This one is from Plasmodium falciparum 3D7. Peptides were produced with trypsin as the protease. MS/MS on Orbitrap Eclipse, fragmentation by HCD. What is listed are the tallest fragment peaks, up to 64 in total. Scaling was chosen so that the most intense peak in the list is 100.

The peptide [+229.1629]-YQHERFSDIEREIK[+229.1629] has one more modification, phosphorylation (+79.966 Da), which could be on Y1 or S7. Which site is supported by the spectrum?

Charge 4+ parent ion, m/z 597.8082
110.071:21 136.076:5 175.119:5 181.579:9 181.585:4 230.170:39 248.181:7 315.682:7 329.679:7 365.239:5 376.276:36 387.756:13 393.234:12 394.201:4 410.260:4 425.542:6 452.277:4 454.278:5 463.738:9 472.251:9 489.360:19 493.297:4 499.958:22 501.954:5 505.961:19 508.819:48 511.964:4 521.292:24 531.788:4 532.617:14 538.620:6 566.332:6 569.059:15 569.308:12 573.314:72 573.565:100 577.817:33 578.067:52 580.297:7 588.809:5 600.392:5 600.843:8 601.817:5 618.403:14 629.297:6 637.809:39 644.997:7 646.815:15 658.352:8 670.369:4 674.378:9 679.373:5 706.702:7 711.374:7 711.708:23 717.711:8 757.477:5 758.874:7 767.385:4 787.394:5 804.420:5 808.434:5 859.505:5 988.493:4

Site = S7; peptide = [+229.1629]-YQHERFS[+79.9663]DIEREIK[+229.1629]. When tested against b1 at 393.234, b5^2 at 472.251 and b2 at 521.292, the placement at S7 holds and the placement at Y1 does not.

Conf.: 99%
Fragment annotation:
* 376.276 = y1
* 489.360 = y2
* 618.403 = y3
* 387.756 = y4^2
* 452.277 = y5^2
* 508.819 = y6^2
* 566.332 = y7^2
* 393.234 = b1
* 521.292 = b2
* 658.352 = b3
* 329.679 = b3^2
* 787.394 = b4
* 394.201 = b4^2
* 472.251 = b5^2
* 600.392 = y3-H2O
* 757.477 = y4-NH3
* 600.843 = y8-H3PO4^2
* 674.378 = y9-H3PO4^2
* 463.738 = b5-NH3^2
* 580.297 = b7-H3PO4^2
* 637.809 = b8-H3PO4^2
* 758.874 = b10-H3PO4^2
* 365.239 = a1
* 493.297 = a2
* 573.314 = parent-H3PO4^4
* 110.071 = imm. H
* 136.076 = imm. Y
* 230.170 = intact tag
* 573.565 = parent-H3PO4^4+i